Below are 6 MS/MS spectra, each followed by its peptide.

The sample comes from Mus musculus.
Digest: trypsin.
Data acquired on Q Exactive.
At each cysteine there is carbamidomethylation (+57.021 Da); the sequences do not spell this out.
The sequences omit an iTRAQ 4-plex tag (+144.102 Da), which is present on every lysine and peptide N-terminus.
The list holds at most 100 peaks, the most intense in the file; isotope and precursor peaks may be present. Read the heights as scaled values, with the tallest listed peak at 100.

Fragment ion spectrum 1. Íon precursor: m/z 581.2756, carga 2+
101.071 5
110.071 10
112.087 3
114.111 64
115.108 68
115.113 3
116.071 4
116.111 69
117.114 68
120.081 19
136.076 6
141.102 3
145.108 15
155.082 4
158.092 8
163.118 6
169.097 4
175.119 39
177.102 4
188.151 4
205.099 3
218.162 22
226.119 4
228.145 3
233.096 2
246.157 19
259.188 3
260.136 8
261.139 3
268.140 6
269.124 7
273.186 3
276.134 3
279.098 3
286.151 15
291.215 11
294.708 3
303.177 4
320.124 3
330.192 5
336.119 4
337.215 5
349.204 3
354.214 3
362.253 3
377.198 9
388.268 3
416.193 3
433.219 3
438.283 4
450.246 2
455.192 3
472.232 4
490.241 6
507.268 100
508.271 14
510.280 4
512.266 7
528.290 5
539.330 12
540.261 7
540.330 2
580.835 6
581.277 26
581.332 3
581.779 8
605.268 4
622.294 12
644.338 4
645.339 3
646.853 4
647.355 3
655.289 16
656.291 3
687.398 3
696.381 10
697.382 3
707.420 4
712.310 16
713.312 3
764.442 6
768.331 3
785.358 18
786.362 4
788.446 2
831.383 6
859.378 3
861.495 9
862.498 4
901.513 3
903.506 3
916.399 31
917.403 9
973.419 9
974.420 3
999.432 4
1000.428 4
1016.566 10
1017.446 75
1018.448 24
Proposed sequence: TMYDGFQR (0.99)
Explained intensity: 69% | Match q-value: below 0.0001 | Species: Mus musculus
Fragment ions: 101.07 is imm(Q); 112.09 is imm(R-NH3); 114.11 is tag reporter; 115.11 is tag reporter; 115.11 is tag reporter; 116.11 is tag reporter; 117.11 is tag reporter; 120.08 is imm(F); 136.08 is imm(Y); 145.11 is intact tag; 158.09 is y1-NH3; 175.12 is y1; 177.10 is int. GF-CO; 205.10 is int. GF; 218.16 is a1; 246.16 is b1; 276.13 is int. FQ; 279.10 is int. YD; 286.15 is y2-NH3; 303.18 is y2; 320.12 is int. DGF; 336.12 is int. YDG; 349.20 is a2; 377.20 is b2; 433.22 is y3-NH3; 450.25 is y3; 490.24 is y4-NH3; 507.27 is y4; 508.27 is y4 M+1; 512.27 is a3; 540.26 is b3; 581.28 is parent^2+; 581.78 is parent^2+ M+1; 605.27 is y5-NH3; 622.29 is y5; 655.29 is b4; 656.29 is b4 M+1; 712.31 is b5; 713.31 is b5 M+1; 768.33 is y6-NH3; 785.36 is y6; 786.36 is y6 M+1; 831.38 is a6; 859.38 is b6; 916.40 is y7; 917.40 is y7 M+1

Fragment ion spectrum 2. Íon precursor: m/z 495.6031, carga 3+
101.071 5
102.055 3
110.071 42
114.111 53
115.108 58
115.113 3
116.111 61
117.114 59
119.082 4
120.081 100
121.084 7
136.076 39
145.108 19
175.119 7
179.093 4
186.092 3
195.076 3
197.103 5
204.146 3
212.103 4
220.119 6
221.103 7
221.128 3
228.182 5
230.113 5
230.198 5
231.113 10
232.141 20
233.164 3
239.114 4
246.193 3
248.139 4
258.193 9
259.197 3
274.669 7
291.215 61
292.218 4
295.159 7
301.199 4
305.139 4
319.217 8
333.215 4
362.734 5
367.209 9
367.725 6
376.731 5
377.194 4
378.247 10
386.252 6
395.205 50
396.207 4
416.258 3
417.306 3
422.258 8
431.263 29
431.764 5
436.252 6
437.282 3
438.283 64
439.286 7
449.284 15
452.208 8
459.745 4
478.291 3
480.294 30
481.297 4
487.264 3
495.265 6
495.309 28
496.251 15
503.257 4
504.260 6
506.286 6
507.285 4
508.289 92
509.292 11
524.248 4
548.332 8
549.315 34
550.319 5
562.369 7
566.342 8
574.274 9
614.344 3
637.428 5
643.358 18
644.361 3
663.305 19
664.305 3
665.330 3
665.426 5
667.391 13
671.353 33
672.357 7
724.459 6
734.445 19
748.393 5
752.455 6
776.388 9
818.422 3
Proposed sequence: SYLYFTQFK (0.99)
Explained intensity: 67% | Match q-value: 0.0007 | Species: Mus musculus
Fragment ions: 101.07 is imm(Q); 114.11 is tag reporter; 115.11 is tag reporter; 115.11 is tag reporter; 116.11 is tag reporter; 117.11 is tag reporter; 120.08 is imm(F); 121.08 is imm(F) M+1; 136.08 is imm(Y); 145.11 is intact tag; 204.15 is a1; 212.10 is int. TQ-H2O; 230.11 is int. TQ; 232.14 is b1; 291.22 is y1; 292.22 is y1 M+1; 367.21 is a2; 377.19 is b2-H2O; 395.21 is b2; 396.21 is b2 M+1; 438.28 is y2; 439.29 is y2 M+1; 480.29 is a3; 481.30 is a3 M+1; 508.29 is b3; 509.29 is b3 M+1; 524.25 is int. FTQF; 548.33 is y3-H2O; 549.32 is y3-NH3; 550.32 is y3-NH3 M+1; 566.34 is y3; 643.36 is a4; 644.36 is a4 M+1; 667.39 is y4; 671.35 is b4; 672.36 is b4 M+1; 818.42 is b5

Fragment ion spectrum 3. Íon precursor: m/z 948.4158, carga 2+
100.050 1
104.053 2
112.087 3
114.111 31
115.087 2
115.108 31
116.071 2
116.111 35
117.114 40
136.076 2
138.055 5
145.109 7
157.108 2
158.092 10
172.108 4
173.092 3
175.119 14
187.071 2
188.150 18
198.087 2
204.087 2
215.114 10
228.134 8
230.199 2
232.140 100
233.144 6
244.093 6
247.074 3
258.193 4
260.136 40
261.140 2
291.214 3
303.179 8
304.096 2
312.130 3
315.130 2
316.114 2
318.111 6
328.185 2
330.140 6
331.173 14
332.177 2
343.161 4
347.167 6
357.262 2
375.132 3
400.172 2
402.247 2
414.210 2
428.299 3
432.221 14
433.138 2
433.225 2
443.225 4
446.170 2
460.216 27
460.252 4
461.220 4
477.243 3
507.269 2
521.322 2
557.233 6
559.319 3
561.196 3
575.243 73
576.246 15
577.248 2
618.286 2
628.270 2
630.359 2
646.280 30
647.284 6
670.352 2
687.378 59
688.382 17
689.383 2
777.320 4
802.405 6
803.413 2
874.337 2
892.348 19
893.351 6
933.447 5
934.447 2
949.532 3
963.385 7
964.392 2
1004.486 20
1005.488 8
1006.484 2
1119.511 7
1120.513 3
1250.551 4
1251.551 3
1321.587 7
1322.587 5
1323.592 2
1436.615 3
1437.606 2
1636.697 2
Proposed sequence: DAEDAMDAMDGAVLDGR (0.99)
Explained intensity: 91% | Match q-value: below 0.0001 | Species: Mus musculus
Fragment ions: 104.05 is imm(M); 112.09 is imm(R-NH3); 114.11 is tag reporter; 115.11 is tag reporter; 116.11 is tag reporter; 117.11 is tag reporter; 145.11 is intact tag; 157.11 is y1-H2O; 158.09 is y1-NH3; 175.12 is y1; 187.07 is int. DA; 215.11 is y2-NH3; 228.13 is int. GAV; 232.14 is y2; 233.14 is y2 M+1; 244.09 is int. DGA; 247.07 is int. MD; 260.14 is b1; 261.14 is b1 M+1; 303.18 is a2; 304.10 is int. MDG; 316.11 is int. AED; 318.11 is int. DAM; 328.19 is int. VLD; 330.14 is y3-NH3; 331.17 is b2; 332.18 is b2 M+1; 343.16 is int. DGAV; 347.17 is y3; 375.13 is int. AMDG; 432.22 is a3; 433.14 is int. DAMD; 433.23 is a3 M+1; 443.23 is y4-NH3; 460.22 is b3; 460.25 is y4; 461.22 is b3 M+1; 557.23 is b4-H2O; 559.32 is y5; 575.24 is b4; 576.25 is b4 M+1; 577.25 is b4 M+2; 618.29 is a5; 628.27 is b5-H2O; 630.36 is y6; 646.28 is b5; 647.28 is b5 M+1; 670.35 is y7-NH3; 687.38 is y7; 688.38 is y7 M+1; 689.38 is y7 M+2; 777.32 is b6; 802.41 is y8; 803.41 is y8 M+1; 874.34 is b7-H2O; 892.35 is b7; 893.35 is b7 M+1; 933.45 is y9; 934.45 is y9 M+1; 963.39 is b8; 964.39 is b8 M+1; 1004.49 is y10; 1005.49 is y10 M+1; 1006.48 is y10 M+2; 1119.51 is y11; 1120.51 is y11 M+1; 1250.55 is y12; 1251.55 is y12 M+1; 1321.59 is y13; 1322.59 is y13 M+1; 1323.59 is y13 M+2; 1436.62 is y14; 1437.61 is y14 M+1; 1636.70 is y16

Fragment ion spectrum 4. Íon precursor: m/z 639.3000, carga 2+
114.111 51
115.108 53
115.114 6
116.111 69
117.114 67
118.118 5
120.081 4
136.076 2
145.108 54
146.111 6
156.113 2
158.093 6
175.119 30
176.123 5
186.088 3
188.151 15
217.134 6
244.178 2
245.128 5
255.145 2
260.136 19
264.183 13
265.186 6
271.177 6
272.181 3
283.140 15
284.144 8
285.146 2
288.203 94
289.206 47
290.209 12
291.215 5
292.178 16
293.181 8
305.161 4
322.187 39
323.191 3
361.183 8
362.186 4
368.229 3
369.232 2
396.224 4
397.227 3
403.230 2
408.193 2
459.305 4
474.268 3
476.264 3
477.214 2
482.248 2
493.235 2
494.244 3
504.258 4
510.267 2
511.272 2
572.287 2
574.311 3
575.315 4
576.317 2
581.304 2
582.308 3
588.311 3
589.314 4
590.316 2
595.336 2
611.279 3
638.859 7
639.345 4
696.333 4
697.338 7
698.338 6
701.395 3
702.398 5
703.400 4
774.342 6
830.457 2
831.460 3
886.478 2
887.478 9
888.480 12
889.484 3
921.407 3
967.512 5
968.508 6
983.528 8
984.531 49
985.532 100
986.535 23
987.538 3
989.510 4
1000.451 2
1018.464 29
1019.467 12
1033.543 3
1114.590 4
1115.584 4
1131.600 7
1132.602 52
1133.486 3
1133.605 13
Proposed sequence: DPFYSSDFR (0.99)
Explained intensity: 41% | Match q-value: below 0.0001 | Species: Mus musculus
Fragment ions: 114.11 is tag reporter; 115.11 is tag reporter; 115.11 is tag reporter; 116.11 is tag reporter; 117.11 is tag reporter; 118.12 is tag reporter M+1; 120.08 is imm(F); 136.08 is imm(Y); 145.11 is intact tag; 146.11 is intact tag M+1; 158.09 is y1-NH3; 175.12 is y1; 176.12 is y1 M+1; 260.14 is b1; 305.16 is y2-NH3; 322.19 is y2; 323.19 is y2 M+1; 476.26 is a3; 504.26 is b3; 611.28 is y5; 774.34 is y6; 921.41 is y7; 1000.45 is y8-H2O; 1018.46 is y8; 1019.47 is y8 M+1

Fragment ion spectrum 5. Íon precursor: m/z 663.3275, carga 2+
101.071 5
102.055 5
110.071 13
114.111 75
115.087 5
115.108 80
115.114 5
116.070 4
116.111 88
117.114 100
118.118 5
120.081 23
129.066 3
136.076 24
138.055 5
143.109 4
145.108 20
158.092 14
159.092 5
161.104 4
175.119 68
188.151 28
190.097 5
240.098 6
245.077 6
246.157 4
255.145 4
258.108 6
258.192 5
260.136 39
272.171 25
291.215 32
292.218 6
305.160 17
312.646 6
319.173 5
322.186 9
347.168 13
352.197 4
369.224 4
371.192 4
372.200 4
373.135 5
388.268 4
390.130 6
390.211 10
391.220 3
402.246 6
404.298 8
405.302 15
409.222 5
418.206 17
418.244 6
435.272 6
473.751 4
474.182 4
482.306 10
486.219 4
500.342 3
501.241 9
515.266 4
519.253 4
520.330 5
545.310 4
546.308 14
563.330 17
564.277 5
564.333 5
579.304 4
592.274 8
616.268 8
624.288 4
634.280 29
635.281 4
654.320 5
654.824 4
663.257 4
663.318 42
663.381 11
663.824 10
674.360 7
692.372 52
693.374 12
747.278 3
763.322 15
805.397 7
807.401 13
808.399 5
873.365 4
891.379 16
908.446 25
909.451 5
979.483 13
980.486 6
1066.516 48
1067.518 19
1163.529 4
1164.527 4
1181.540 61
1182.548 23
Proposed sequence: DSATDEQLFR (0.99)
Explained intensity: 68% | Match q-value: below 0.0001 | Species: Mus musculus
Fragment ions: 101.07 is imm(Q); 102.06 is imm(E); 114.11 is tag reporter; 115.11 is tag reporter; 115.11 is tag reporter; 116.11 is tag reporter; 117.11 is tag reporter; 118.12 is tag reporter M+1; 120.08 is imm(F); 145.11 is intact tag; 158.09 is y1-NH3; 175.12 is y1; 240.10 is int. EQ-H2O; 245.08 is int. DE; 258.11 is int. EQ; 260.14 is b1; 305.16 is y2-NH3; 319.17 is a2; 322.19 is y2; 347.17 is b2; 371.19 is int. EQL; 373.14 is int. DEQ; 390.21 is a3; 418.21 is b3; 418.24 is y3-NH3; 435.27 is y3; 474.18 is int. TDEQ; 486.22 is int. DEQL; 501.24 is b4-H2O; 519.25 is b4; 546.31 is y4-NH3; 563.33 is y4; 564.33 is y4 M+1; 616.27 is b5-H2O; 634.28 is b5; 635.28 is b5 M+1; 654.32 is parent-H2O^2+; 654.82 is parent-H2O^2+ M+1; 674.36 is y5-H2O; 692.37 is y5; 693.37 is y5 M+1; 763.32 is b6; 807.40 is y6; 808.40 is y6 M+1; 873.37 is b7-H2O; 891.38 is b7; 908.45 is y7; 909.45 is y7 M+1; 979.48 is y8; 980.49 is y8 M+1; 1066.52 is y9; 1067.52 is y9 M+1

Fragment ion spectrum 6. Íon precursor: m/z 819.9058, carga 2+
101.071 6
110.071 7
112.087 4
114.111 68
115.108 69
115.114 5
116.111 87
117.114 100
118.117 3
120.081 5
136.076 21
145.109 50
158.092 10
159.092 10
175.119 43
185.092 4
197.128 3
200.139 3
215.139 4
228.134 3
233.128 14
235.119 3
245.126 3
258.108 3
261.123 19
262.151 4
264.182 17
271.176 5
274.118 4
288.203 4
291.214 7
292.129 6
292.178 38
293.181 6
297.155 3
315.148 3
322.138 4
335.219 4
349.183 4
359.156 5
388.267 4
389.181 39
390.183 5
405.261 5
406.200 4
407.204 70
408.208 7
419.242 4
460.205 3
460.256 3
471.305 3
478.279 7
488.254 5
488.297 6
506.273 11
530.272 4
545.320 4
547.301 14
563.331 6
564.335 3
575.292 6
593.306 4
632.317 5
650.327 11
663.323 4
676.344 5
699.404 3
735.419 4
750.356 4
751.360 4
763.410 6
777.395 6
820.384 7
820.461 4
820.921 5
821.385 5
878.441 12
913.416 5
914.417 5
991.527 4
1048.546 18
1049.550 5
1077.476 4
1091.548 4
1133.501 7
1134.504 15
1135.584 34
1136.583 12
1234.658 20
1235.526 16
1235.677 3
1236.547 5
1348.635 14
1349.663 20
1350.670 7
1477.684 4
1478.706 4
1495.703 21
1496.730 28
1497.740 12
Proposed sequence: FLTGYYSWQSSR (0.99)
Explained intensity: 49% | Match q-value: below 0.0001 | Species: Mus musculus
Fragment ions: 101.07 is imm(Q); 112.09 is imm(R-NH3); 114.11 is tag reporter; 115.11 is tag reporter; 115.11 is tag reporter; 116.11 is tag reporter; 117.11 is tag reporter; 118.12 is tag reporter M+1; 120.08 is imm(F); 136.08 is imm(Y); 145.11 is intact tag; 158.09 is y1-NH3; 159.09 is imm(W); 175.12 is y1; 245.13 is y2-NH3; 262.15 is y2; 264.18 is a1; 292.18 is b1; 293.18 is b1 M+1; 322.14 is int. TGY; 349.18 is y3; 405.26 is b2; 488.30 is b3-H2O; 545.32 is b4-H2O; 563.33 is b4; 564.34 is b4 M+1; 663.32 is y5; 750.36 is y6; 913.42 is y7; 914.42 is y7 M+1; 1133.50 is y9